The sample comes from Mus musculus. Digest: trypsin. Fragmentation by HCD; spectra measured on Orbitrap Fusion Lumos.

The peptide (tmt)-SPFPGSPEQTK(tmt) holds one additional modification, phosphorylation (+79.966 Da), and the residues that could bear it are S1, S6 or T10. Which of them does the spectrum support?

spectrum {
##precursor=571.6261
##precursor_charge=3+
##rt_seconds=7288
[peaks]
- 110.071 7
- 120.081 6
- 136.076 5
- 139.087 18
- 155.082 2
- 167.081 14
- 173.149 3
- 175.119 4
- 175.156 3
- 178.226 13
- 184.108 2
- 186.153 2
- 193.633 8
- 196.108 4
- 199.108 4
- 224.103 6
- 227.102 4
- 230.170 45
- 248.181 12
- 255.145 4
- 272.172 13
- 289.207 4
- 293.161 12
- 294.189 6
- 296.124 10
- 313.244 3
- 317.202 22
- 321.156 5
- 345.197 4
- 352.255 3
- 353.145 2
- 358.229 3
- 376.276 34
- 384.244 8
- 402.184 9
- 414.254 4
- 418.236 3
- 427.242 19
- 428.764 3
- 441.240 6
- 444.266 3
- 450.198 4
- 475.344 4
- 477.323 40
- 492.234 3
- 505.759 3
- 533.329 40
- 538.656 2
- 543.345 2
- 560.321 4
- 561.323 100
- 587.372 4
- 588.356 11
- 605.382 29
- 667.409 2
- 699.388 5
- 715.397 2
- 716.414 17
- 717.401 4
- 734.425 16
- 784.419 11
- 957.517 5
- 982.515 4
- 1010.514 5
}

The location is S6: (tmt)-SPFPGS(ph)PEQTK(tmt). The site that agrees with y2 at 477.323, y3 at 605.382 and y4 at 734.425 is S6 and not T10. On the basis of b1 at 317.202, b2 at 414.254 and b3 at 561.323, the site that fits is S6, not S1.

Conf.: firm
Labelled peaks:
120.081 → immonium F
155.082 → int(PG)
199.108 → int(PE-CO)
227.102 → int(PE)
230.170 → intact tag
289.207 → a1
294.189 → y3-H2O 2+
317.202 → b1
376.276 → y1
414.254 → b2
477.323 → y2
533.329 → a3
561.323 → b3
587.372 → y3-H2O
588.356 → y3-NH3
605.382 → y3
715.397 → b5
716.414 → y4-H2O
717.401 → y4-NH3
734.425 → y4
784.419 → b6-H3PO4
957.517 → y7-H3PO4
1010.514 → b8-H3PO4